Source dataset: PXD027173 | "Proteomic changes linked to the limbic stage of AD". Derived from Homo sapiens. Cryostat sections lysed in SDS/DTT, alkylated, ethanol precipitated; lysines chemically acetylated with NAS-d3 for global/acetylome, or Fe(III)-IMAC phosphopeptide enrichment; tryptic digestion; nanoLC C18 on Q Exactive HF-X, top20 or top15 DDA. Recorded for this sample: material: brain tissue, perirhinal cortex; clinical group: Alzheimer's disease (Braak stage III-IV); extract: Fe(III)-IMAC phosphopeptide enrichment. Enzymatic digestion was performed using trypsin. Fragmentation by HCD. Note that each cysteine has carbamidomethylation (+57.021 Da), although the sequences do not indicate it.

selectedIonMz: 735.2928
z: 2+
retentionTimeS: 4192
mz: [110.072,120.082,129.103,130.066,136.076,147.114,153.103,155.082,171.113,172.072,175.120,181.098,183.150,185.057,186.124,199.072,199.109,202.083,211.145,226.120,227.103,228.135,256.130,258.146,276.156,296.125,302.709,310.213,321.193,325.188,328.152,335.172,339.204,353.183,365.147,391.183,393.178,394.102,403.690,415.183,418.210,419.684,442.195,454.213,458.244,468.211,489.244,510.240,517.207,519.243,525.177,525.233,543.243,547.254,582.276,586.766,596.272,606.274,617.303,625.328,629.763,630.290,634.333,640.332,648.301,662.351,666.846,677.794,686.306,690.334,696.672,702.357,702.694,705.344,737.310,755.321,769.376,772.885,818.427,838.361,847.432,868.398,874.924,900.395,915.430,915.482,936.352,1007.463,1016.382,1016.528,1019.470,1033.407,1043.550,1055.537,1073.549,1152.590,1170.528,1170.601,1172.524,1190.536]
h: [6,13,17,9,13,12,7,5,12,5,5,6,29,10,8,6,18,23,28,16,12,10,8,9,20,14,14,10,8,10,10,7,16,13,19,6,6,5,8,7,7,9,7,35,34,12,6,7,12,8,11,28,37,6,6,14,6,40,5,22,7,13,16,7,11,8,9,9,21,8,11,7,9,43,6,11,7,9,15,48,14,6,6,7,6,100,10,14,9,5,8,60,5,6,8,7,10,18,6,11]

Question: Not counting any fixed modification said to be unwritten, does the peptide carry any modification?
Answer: Yes. Modification list: phosphorylation on S11.

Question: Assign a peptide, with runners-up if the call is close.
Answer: LPQPPEGQCYS(ph)N - 0.99

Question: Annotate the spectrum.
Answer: 1033.407: y9-H3PO4; 183.150: a2; 211.145: b2; 202.083: y2-H3PO4; 686.306: precursor-H3PO4²⁺; 365.147: y3-H3PO4; 339.204: b3; 1007.463: b9; 847.432: b8; 136.076: imm Y; 525.177: y4-H3PO4; 1170.528: b10; 936.352: y8-H3PO4; 662.351: b6; 321.193: b3-H2O

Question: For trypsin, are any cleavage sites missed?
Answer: No missed cleavages.

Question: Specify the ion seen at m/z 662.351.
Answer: At m/z 662.351: b6, corresponding to the first 6 residues (LPQPPE), charge 1+.

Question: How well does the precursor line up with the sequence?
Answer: The theoretical m/z is 735.2920, which gives an error of +1.1 ppm.